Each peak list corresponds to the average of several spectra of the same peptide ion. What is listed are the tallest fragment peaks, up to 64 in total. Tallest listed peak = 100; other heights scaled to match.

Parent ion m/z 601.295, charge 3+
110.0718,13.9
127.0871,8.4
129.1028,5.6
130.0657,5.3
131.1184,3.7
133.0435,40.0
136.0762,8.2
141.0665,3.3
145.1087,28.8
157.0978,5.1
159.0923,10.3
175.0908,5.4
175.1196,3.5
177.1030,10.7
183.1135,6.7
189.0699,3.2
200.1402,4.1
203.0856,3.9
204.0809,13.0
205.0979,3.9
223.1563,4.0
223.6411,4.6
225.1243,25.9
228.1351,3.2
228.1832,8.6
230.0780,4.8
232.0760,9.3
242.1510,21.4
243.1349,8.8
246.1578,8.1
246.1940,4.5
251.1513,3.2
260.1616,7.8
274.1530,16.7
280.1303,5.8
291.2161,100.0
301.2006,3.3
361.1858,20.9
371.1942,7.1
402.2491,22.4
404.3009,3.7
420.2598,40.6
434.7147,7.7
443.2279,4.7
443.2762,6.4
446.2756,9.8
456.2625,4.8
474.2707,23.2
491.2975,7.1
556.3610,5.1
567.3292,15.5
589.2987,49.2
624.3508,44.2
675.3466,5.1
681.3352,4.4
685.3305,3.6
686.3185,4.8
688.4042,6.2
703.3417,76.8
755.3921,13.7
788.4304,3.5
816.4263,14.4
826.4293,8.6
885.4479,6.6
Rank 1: [iTRAQ4plex]-ESIDNIC[Carbamidomethyl]AMGFEK[iTRAQ4plex] [almost certain]
Mods: an iTRAQ 4-plex tag on the N-terminus, carbamidomethylation on C7 and an iTRAQ 4-plex tag on K13
Bond coverage: 12 of 12
Fragment annotation: 133.0435 -> imm(C(cam)), 145.1087 -> tag ion, 175.0908 -> int AM-CO, 177.1030 -> int GF-CO, 189.0699 -> int MG, 200.1402 -> int NI-CO, 203.0856 -> int AM, 204.0809 -> int C[Carbamidomethyl]A-CO, 205.0979 -> int GF, 228.1351 -> int NI, 230.0780 -> int DN, 232.0760 -> int C[Carbamidomethyl]A, 246.1578 -> a1, 274.1530 -> b1, 291.2161 -> y1, 361.1858 -> b2, 402.2491 -> y2-H2O, 420.2598 -> y2, 446.2756 -> a3, 456.2625 -> b3-H2O, 474.2707 -> b3, 567.3292 -> y3, 589.2987 -> b4, 624.3508 -> y4, 675.3466 -> a5, 685.3305 -> b5-H2O, 686.3185 -> b5-NH3, 703.3417 -> b5, 755.3921 -> y5, 788.4304 -> a6, 816.4263 -> b6, 826.4293 -> y6

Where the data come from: The biological material was derived from Plasmodium falciparum. How were the ions fragmented? By HCD.